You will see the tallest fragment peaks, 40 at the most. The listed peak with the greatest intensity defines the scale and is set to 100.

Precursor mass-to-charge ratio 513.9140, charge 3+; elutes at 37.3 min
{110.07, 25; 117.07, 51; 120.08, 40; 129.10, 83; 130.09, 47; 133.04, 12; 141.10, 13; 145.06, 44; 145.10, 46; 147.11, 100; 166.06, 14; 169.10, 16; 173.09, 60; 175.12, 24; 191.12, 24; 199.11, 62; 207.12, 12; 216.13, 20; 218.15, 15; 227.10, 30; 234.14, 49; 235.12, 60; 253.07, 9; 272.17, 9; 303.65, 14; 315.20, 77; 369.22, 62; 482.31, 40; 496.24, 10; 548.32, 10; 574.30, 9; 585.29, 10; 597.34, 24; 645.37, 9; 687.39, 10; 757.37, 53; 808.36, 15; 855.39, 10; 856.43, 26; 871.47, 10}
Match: GSPEPHTM[Oxidation]IC[Carbamidomethyl]VPAK
Conf.: very strong, 99%
Chemical formula: C65H106N18O21S2
Calculated monoisotopic mass: 1538.7221 Da
Share of listed intensity explained: 39%
Neutral mass: 1538.720 Da
Stretches of unproven order: G1-S2, P3-E4, P5-M8, C10-V11
Fragment assignments: 147.11 [y1], 129.10 [y1-H2O], 315.20 [y3], 117.07 [a2], 130.09 [y1-NH3], 145.06 [b2], 110.07 [H immonium], 218.15 [y2], 133.04 [C(cam) immonium], 585.29 [y10^2], 871.47 [y8-CH4SO], 687.39 [y6], 574.30 [y5]
Likely co-fragmented peptide: TAVC[Carbamidomethyl]DIPPR, charge 2, m/z 514.76; its peaks: 173.09 [b2], 175.12 [y1], 369.22 [y3], 482.31 [y4], 597.34 [y5], 757.37 [y6], 856.43 [y7]

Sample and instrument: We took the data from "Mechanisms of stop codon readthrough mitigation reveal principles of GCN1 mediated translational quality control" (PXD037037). Species listed for the study: Caenorhabditis elegans and Homo sapiens. Protease: trypsin. Instrument and fragmentation method: Q Exactive HF, HCD.